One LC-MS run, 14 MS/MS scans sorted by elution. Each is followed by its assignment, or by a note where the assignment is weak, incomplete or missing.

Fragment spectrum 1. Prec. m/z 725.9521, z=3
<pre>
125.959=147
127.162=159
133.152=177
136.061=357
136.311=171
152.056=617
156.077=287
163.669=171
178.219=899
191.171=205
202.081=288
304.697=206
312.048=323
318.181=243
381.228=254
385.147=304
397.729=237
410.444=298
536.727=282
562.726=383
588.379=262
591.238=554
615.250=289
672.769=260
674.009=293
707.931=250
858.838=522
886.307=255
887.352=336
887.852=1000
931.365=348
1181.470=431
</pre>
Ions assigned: -
Best hit: none found

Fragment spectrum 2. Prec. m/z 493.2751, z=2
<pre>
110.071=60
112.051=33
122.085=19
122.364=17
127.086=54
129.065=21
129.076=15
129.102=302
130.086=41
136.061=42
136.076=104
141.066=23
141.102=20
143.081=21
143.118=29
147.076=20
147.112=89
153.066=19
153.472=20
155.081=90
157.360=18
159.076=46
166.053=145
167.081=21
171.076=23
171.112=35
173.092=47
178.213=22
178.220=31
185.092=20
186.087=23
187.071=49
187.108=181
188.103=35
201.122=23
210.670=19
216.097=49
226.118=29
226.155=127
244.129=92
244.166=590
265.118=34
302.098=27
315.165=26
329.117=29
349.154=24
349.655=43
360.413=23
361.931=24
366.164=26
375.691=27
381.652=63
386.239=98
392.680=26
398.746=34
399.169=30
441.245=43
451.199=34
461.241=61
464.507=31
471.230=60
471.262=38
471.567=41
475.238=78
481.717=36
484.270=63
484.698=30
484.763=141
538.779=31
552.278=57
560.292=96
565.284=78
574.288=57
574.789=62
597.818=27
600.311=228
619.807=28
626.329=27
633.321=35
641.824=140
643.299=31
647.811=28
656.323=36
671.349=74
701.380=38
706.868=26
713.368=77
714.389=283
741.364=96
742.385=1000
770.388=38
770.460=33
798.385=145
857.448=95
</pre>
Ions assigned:
y1 +K: 147.112
y2 +P: 244.166
y4 +AA: 386.239
y7 +LRD: 770.460
b2 +NT: 216.097
b5 +LRD: 600.311
b6 +A: 671.349
b7 +A: 742.385
y1-H2O: 129.102
y1-NH3: 130.086
y2-H2O: 226.155
a2: 188.103
a7: 714.389
parent-H2O(2+): 484.270
parent-NH3(2+): 484.763
Best hit: NTLRDAAPK
ID confidence: 85%
Error: +0.4 ppm | Bonds covered: 5 of 8

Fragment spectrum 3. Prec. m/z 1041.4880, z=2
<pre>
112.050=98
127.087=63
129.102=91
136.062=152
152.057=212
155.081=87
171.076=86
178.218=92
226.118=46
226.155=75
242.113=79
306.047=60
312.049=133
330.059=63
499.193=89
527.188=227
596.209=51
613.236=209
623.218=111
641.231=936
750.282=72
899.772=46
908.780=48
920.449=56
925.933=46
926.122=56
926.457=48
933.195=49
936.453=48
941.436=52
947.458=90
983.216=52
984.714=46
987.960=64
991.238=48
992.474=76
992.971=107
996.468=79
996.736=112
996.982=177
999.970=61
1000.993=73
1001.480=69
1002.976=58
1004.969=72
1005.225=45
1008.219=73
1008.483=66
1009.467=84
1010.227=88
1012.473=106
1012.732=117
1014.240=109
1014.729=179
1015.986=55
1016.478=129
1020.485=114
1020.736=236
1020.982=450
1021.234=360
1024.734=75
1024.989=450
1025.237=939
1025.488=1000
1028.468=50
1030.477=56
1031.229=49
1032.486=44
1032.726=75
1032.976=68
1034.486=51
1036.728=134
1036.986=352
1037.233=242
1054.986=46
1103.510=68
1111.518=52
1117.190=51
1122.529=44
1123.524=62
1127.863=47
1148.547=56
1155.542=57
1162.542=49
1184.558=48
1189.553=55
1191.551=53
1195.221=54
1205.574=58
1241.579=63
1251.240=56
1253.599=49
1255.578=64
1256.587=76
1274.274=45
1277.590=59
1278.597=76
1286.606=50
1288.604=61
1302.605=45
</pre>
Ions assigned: -
Best hit: no peptide assigned

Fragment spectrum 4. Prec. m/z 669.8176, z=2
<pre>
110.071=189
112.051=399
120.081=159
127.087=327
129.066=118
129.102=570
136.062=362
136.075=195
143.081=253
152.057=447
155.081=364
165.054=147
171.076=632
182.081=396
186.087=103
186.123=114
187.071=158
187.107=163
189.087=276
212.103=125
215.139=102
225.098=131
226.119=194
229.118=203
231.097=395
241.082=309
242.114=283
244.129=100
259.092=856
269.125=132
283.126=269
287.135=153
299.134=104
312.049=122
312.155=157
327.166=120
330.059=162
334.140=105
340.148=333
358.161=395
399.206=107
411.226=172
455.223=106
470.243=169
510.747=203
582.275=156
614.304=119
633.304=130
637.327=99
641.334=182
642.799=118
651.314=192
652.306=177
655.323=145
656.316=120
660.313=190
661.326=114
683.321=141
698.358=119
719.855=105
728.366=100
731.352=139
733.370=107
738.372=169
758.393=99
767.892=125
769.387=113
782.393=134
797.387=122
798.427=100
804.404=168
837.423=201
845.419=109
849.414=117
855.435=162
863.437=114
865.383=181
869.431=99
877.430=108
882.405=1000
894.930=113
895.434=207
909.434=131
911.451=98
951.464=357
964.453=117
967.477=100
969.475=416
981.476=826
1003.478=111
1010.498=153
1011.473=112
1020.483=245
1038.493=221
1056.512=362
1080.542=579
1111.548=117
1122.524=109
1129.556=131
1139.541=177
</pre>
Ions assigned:
y1 +Y: 182.081
y2 +T: 283.126
y8: 882.405
y9 +V: 981.476
y10 +V: 1080.542
b2 +EE: 259.092
b3 +V: 358.161
b8: 855.435
b9 +N: 969.475
b10 +S: 1056.512
y8-NH3: 865.383
y9-NH3: 964.453
b2-H2O: 241.082
b3-H2O: 340.148
b6-NH3(2+): 327.166
b8-H2O: 837.423
b9-H2O: 951.464
b10-H2O: 1038.493
b11-H2O: 1139.541
a2: 231.097
immonium Y: 136.075
Best hit: EEVVGRANNSTY
ID confidence: 98%
Error: -0.4 ppm | Bonds covered: 7 of 11

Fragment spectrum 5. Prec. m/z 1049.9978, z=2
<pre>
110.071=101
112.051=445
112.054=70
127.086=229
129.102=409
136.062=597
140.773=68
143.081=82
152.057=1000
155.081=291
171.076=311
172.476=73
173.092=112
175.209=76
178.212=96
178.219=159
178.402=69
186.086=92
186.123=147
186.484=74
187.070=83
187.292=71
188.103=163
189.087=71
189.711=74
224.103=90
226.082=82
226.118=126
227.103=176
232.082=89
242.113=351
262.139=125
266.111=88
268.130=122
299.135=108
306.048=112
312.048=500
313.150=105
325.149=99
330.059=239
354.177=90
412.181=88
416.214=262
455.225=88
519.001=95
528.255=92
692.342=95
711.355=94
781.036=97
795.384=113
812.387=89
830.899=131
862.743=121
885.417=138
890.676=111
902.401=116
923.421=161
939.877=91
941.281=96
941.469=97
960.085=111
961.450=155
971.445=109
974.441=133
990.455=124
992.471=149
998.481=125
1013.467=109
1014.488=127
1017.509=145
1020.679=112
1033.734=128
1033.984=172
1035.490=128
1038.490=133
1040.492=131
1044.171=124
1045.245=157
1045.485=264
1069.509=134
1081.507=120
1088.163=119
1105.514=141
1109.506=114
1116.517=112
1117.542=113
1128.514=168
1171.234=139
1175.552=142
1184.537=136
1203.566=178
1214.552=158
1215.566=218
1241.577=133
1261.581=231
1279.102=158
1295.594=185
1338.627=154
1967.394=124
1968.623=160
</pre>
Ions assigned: -
Best hit: no reliable match

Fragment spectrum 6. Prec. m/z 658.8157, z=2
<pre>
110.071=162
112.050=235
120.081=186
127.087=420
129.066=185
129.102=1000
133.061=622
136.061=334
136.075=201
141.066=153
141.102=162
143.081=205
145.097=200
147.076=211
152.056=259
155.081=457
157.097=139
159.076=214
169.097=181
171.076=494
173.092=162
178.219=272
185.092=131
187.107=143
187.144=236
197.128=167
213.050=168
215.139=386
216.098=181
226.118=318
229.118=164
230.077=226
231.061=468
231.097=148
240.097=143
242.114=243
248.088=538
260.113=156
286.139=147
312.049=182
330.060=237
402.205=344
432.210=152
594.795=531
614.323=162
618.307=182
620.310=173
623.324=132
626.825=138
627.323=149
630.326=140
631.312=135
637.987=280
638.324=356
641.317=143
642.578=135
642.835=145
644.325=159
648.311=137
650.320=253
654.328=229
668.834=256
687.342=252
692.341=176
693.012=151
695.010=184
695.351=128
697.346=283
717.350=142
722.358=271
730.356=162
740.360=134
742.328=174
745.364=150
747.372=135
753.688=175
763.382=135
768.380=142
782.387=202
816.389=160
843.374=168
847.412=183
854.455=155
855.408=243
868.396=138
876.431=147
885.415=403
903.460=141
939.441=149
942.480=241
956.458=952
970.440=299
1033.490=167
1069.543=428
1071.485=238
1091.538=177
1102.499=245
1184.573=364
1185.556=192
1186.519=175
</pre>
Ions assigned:
y1 +N: 133.061
y2 +D: 248.088
y4 +AL: 432.210
y10: 1102.499
b2 +IT: 215.139
b7: 722.358
b8 +Y: 885.415
b9 +A: 956.458
b10 +L: 1069.543
b11 +D: 1184.573
y2-H2O: 230.077
y2-NH3: 231.061
y11-NH3: 1186.519
b2-H2O: 197.128
b6-NH3: 648.311
b8-NH3: 868.396
a2: 187.144
immonium H: 110.071
immonium Y: 136.075
Best hit: ITAQNHGYALDN
ID confidence: 95%
Error: +0.9 ppm | Bonds covered: 6 of 11

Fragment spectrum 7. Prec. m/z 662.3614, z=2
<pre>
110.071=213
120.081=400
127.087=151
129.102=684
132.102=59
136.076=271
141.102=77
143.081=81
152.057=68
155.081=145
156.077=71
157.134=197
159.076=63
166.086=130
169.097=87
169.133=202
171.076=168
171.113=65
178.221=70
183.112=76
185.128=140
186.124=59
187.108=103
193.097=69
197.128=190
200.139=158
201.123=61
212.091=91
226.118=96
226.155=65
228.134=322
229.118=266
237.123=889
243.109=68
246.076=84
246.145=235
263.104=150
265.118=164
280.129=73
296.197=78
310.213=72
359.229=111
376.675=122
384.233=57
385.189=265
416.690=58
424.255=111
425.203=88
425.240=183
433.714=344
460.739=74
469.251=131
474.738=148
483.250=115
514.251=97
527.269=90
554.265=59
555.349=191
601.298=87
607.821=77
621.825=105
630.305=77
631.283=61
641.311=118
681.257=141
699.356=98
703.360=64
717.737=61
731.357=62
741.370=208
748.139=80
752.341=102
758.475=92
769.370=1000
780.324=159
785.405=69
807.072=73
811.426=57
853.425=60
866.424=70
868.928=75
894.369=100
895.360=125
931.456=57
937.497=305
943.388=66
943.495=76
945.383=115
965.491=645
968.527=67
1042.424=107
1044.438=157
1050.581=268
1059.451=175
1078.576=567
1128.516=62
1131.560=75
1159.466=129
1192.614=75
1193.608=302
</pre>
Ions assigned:
y1 +I: 132.102
y2 +N: 246.145
y3 +L: 359.229
y5 +PV: 555.349
b5: 527.269
b6 +N: 641.311
b7 +Q: 769.370
b7(2+): 385.189
b8 +P: 866.424
b8(2+): 433.714
b9 +V: 965.491
b9(2+): 483.250
b10 +L: 1078.576
b11 +N: 1192.614
y2-H2O: 228.134
y2-NH3: 229.118
b7-NH3: 752.341
b7-NH3(2+): 376.675
b8-NH3(2+): 425.203
b9-NH3(2+): 474.738
a7: 741.370
a9: 937.497
a10: 1050.581
int. PVL: 310.213
int. PVLN: 424.255
Best hit: ANRGQNQPVLNI
ID confidence: 98%
Error: +2.1 ppm | Bonds covered: 7 of 11

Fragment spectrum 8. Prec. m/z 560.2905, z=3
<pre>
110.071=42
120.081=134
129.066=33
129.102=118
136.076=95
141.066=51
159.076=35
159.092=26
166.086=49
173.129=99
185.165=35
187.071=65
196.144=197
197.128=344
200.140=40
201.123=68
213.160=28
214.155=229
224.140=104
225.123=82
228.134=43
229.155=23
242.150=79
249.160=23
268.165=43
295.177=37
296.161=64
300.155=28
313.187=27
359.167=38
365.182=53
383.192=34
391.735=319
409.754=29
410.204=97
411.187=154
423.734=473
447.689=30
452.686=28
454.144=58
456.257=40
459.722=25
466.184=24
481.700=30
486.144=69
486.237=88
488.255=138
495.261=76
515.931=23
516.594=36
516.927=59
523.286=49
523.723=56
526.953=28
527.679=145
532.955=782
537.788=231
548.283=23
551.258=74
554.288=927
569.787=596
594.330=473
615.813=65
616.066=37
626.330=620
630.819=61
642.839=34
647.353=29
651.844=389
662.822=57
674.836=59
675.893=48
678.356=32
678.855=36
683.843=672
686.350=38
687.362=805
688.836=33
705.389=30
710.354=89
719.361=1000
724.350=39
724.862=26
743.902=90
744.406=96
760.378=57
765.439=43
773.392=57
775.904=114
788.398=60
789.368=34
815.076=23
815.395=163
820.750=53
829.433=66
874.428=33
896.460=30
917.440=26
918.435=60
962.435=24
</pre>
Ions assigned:
y7(2+): 423.734
y8(2+) +E: 488.255
y9(2+) +Y: 569.787
y10(2+) +L: 626.330
y11(2+) +D: 683.843
y12(2+) +A: 719.361
y13(2+) +L: 775.904
b2 +QL: 242.150
b3 +A: 313.187
y7-NH3: 829.433
y7-CH4SO(2+): 391.735
y8-CH4SO(2+): 456.257
y9-CH4SO(2+): 537.788
y10-CH4SO(2+): 594.330
y11-CH4SO(2+): 651.844
y11-H2O(2+): 674.836
y12-CH4SO(2+): 687.362
y12-H2O(2+): 710.354
y13-CH4SO(2+): 743.902
b2-H2O: 224.140
b2-NH3: 225.123
b3-H2O: 295.177
b3-NH3: 296.161
b4-H2O: 410.204
b4-NH3: 411.187
b5-H2O: 523.286
b6-H2O: 686.350
b7-H2O: 815.395
a2: 214.155
parent-H2O(3+): 554.288
int. AD-CO: 159.076
int. AD: 187.071
int. LAD: 300.155
immonium Y: 136.076
y13-CH4SO(2+) 13C: 744.406
Best hit: QLADLYEPRGRM[Oxidation]TL
ID confidence: 99%
Error: -0.7 ppm | Bonds covered: 7 of 13

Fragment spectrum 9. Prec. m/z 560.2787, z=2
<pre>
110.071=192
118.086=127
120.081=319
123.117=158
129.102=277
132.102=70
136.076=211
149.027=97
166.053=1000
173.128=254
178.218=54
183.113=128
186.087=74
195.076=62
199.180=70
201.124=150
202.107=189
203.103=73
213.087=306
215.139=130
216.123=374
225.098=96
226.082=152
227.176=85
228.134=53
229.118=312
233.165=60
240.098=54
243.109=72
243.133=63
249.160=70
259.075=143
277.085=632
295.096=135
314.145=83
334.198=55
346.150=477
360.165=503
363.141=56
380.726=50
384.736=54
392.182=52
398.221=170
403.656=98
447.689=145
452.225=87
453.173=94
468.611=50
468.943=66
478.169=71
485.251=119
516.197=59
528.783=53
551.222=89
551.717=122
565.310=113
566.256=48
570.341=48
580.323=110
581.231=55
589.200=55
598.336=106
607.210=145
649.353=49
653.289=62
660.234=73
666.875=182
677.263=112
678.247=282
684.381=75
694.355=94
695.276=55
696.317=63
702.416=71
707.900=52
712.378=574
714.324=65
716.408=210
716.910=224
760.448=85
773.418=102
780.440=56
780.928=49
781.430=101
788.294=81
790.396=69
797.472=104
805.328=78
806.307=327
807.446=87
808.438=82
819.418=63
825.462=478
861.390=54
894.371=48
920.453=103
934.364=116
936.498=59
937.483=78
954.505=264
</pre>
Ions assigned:
y1 +M[Oxidation]: 166.053
y2 +E: 295.096
b3 +FLH: 398.221
b4 +S: 485.251
b5 +L: 598.336
b6 +N: 712.378
b7 +I: 825.462
b8 +E: 954.505
y2-H2O: 277.085
b5-H2O: 580.323
b7-H2O: 807.446
b7-NH3: 808.438
b8-H2O: 936.498
b8-NH3: 937.483
a2: 233.165
a5: 570.341
a6: 684.381
a7: 797.472
int. HSLN: 452.225
immonium H: 110.071
immonium F: 120.081
Best hit: FLHSLNIEM[Oxidation]
ID confidence: 95%
Error: -0.2 ppm | Bonds covered: 6 of 8

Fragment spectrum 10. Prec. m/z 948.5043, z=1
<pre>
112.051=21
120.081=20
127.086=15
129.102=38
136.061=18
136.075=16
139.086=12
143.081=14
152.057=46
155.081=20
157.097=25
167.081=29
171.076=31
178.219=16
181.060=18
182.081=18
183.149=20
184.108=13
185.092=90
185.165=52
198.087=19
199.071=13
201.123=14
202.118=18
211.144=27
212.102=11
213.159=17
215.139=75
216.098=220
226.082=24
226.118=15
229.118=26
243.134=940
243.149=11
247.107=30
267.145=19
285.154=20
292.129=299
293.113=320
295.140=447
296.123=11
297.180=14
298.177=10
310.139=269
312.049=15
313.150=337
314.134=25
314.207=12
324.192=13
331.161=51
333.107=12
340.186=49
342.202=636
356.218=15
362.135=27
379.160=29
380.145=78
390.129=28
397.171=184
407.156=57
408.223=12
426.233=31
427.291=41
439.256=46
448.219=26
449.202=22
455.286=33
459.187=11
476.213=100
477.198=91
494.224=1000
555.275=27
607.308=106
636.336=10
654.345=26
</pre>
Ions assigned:
y1 +Y: 182.081
y2 +Q: 310.139
y3 +S: 397.171
y4 +P: 494.224
y5 +I: 607.308
b2 +LE: 243.134
b3 +V: 342.202
b4 +I: 455.286
y2-H2O: 292.129
y3-H2O: 379.160
y4-H2O: 476.213
y4-NH3: 477.198
a2: 215.139
a3: 314.207
a4: 427.291
int. PS-CO: 157.097
int. PS-H2O: 167.081
int. IP-CO: 183.149
int. PS: 185.092
int. VI-CO: 185.165
int. SQ-H2O: 198.087
int. EV-CO: 201.123
int. IP: 211.144
int. VI: 213.159
int. SQ: 216.098
int. EV: 229.118
int. PSQ-H2O: 295.140
int. IPS: 298.177
int. PSQ: 313.150
int. IPSQ: 426.233
int. EVIP: 439.256
immonium Y: 136.075
Best hit: LEVIPSQY
ID confidence: 95%
Error: +0.7 ppm | Bonds covered: 6 of 7

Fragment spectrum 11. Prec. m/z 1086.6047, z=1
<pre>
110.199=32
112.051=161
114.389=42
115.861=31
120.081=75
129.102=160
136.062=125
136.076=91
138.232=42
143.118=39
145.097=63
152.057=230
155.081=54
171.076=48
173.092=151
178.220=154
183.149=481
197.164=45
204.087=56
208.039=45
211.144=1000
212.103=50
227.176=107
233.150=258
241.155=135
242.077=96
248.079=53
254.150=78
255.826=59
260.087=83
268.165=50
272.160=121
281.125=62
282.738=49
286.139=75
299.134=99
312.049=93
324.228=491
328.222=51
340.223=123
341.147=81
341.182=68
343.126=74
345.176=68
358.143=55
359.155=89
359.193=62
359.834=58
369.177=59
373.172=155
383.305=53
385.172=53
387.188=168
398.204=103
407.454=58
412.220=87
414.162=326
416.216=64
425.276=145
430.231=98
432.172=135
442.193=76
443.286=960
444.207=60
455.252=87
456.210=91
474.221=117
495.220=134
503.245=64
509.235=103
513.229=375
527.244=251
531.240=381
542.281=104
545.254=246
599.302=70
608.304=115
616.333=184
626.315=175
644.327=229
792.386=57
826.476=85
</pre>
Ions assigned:
y2 +LT: 233.150
y4 +PL: 443.286
b2 +TA: 173.092
b3 +V: 272.160
b4 +D: 387.188
b5 +S: 474.221
b6 +G: 531.240
b7 +I: 644.327
y3-H2O: 328.222
y4-H2O: 425.276
b5-H2O: 456.210
b6-H2O: 513.229
b7-H2O: 626.315
a2: 145.097
a4: 359.193
a6: 503.245
a7: 616.333
int. DSG-H2O: 242.077
int. DSG: 260.087
int. GIP: 268.165
int. AVD: 286.139
int. IPL: 324.228
int. VDSG: 359.155
int. AVDS: 373.172
Best hit: TAVDSGIPLLT
ID confidence: 98%
Error: +0.5 ppm | Bonds covered: 7 of 10

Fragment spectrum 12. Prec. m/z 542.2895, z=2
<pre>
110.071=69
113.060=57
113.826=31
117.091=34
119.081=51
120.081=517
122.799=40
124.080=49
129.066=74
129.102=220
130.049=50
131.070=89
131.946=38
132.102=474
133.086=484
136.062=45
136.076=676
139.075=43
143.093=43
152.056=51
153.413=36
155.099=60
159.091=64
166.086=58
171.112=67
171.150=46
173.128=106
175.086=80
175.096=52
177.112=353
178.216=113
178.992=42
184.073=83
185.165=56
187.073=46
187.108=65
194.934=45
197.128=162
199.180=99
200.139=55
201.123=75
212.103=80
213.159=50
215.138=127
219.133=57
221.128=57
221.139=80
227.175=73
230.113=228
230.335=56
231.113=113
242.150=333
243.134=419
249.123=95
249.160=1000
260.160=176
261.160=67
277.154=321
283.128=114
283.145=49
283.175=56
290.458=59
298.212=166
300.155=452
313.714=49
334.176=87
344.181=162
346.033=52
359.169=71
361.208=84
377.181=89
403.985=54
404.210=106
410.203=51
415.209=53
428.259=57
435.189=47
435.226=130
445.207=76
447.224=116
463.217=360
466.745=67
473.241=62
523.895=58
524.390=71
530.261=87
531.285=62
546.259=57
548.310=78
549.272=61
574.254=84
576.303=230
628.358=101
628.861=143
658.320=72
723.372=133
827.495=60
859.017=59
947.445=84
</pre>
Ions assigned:
y1 +I: 132.102
y2 +Q: 260.160
y3 +T: 361.208
b2 +YI: 277.154
b3 +G: 334.176
b4 +E: 463.217
b5 +I: 576.303
b6 +F: 723.372
y2-H2O: 242.150
y2-NH3: 243.134
y3-NH3: 344.181
b4-H2O: 445.207
a2: 249.160
a4: 435.226
a5: 548.310
int. IGE: 300.155
int. FTQ-H2O: 359.169
int. FTQ: 377.181
int. GEIF: 447.224
immonium F: 120.081
immonium Y: 136.076
Best hit: YIGEIFTQI
ID confidence: 98%
Error: -0.3 ppm | Bonds covered: 7 of 8

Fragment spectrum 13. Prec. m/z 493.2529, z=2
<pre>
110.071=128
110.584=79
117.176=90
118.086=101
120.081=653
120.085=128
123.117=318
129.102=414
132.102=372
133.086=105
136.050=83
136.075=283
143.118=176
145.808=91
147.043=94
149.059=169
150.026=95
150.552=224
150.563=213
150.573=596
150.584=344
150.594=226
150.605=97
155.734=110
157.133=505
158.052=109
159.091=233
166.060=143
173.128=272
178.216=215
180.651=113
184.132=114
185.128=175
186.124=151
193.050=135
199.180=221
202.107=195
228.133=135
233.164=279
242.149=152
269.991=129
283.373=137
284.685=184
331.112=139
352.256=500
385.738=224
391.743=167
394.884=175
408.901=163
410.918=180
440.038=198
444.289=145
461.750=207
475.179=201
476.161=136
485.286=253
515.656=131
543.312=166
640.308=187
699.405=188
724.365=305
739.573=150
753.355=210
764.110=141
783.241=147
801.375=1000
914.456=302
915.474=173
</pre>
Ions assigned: -
Best hit: none found

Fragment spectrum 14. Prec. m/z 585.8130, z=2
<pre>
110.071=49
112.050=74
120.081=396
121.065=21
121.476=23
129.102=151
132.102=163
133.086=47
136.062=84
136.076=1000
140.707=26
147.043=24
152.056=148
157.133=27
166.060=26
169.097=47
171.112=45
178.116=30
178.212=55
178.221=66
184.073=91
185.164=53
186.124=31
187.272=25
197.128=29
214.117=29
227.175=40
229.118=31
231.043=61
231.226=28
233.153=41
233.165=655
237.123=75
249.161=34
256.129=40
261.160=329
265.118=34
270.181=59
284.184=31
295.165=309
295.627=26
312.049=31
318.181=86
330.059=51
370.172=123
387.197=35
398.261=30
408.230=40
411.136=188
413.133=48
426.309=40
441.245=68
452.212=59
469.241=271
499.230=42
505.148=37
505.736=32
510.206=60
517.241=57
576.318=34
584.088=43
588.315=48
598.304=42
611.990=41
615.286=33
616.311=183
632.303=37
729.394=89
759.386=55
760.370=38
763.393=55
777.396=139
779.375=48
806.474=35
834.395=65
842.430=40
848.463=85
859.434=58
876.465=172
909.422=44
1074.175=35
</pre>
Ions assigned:
y1 +L: 132.102
y2 +Y: 295.165
y7: 763.393
b2 +FI: 261.160
b3 +F: 408.230
b5 +PA: 576.318
b7 +SN: 777.396
b8 +V: 876.465
b7-H2O: 759.386
b7-NH3: 760.370
b8-NH3: 859.434
a2: 233.165
a8: 848.463
int. PA: 169.097
int. NV-CO: 186.124
int. NV: 214.117
int. PAS: 256.129
int. PASN: 370.172
int. PASNV: 469.241
int. PASNVY: 632.303
immonium F: 120.081
immonium Y: 136.076
Best hit: FIFPASNVYL
ID confidence: 95%
Error: -0.6 ppm | Bonds covered: 6 of 9

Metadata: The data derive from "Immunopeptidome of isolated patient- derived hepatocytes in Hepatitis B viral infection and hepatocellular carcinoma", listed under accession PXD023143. The sample comes from Homo sapiens. Sample conditions: extract: HLA-I bound peptides (immunoprecipitation). Sample preparation did not include digestion with a protease. These are HCD spectra acquired on Orbitrap Fusion Lumos.